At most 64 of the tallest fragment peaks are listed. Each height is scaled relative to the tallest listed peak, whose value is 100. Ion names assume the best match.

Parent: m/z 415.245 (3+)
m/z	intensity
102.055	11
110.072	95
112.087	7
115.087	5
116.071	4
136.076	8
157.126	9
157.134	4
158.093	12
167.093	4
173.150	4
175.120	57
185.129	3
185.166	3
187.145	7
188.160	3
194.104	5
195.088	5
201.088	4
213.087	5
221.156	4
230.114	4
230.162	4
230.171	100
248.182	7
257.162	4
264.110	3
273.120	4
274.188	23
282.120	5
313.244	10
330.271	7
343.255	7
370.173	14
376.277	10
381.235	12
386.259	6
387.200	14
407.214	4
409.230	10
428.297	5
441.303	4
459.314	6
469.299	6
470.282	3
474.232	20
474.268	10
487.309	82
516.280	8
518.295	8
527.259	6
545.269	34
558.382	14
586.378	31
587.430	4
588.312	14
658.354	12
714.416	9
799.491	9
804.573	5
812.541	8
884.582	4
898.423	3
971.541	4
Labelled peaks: 175.12 [y1 +R] | 387.20 [y3 +PD] | 194.10 [y3 2+] | 474.23 [y4 +S] | 545.27 [y5 +A] | 658.35 [y6 +L] | 487.31 [b2 +K[TMT6plex]E] | 586.38 [b3 +V] | 158.09 [y1-NH3] | 273.12 [y2-NH3] | 370.17 [y3-NH3] | 527.26 [y5-H2O] | 469.30 [b2-H2O] | 470.28 [b2-NH3] | 330.27 [a1] | 459.31 [a2] | 558.38 [a3] | 157.13 [LA-CO internal] | 185.13 [LA internal] | 213.09 [PD internal] | 102.06 [imm(E)] | 112.09 [imm(R-NH3)] | 230.17 [tag ion]
Best match: K[TMT6plex]EVLASPDR (possible, 60%); [TMT6plex]-KEVLASPDR (unlikely, 35%)
Species: Homo sapiens | Neutral mass: 1242.713 Da

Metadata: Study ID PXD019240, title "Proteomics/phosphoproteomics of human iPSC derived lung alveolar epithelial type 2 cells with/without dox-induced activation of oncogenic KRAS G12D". The sample was prepared from Homo sapiens. The digesting enzyme was trypsin. Mass spectrometer: Q Exactive HF-X. Processing: isotope clusters collapsed and converted to charge 1; other peaks left as measured.